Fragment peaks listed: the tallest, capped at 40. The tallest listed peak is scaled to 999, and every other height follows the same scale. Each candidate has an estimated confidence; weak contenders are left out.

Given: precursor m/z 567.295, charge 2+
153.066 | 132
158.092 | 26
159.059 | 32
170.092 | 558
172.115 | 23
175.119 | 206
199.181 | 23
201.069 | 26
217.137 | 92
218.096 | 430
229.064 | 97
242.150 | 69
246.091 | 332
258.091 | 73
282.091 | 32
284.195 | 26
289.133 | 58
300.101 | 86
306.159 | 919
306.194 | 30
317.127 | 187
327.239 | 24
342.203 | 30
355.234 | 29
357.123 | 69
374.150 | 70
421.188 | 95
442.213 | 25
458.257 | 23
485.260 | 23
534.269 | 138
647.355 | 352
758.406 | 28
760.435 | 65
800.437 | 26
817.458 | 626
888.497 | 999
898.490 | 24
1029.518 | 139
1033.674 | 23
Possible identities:
#1 NMAGLLIDMR, probability 0.99
Modifications: none; Molecular formula: C47H84N14O14S2; Calculated mass: 1132.5733 Da; Intensity explained: 79%; Cleavages seen: 8 of 9; Protein match: Carboxyl-terminal protease (ctpA, Q6MRC0); Protein's organism: Bdellovibrio bacteriovorus; Precursor neutral mass: 1132.575 Da
Marked peaks: 158.092 (y1-NH3), 175.119 (y1), 218.096 (a2), 229.064 (b2-NH3), 242.150 (internal-AGL), 246.091 (b2), 284.195 (internal-GLL), 289.133 (a3), 300.101 (b3-NH3), 306.159 (y2), 317.127 (b3), 342.203 (internal-LID), 355.234 (internal-AGLL), 357.123 (b4-NH3), 374.150 (b4), 421.188 (y3), 534.269 (y4), 647.355 (y5), 760.435 (y6), 800.437 (y7-NH3), 817.458 (y7), 888.497 (y8)

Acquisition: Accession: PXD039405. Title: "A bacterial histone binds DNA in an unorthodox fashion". Sample details: organism: Bdellovibrio bacteriovorus; material: cells; extract: whole cell extract; method: Q Exactive, HCD, 120 min gradient. Digestion: trypsin. Note that fragmentation was by HCD.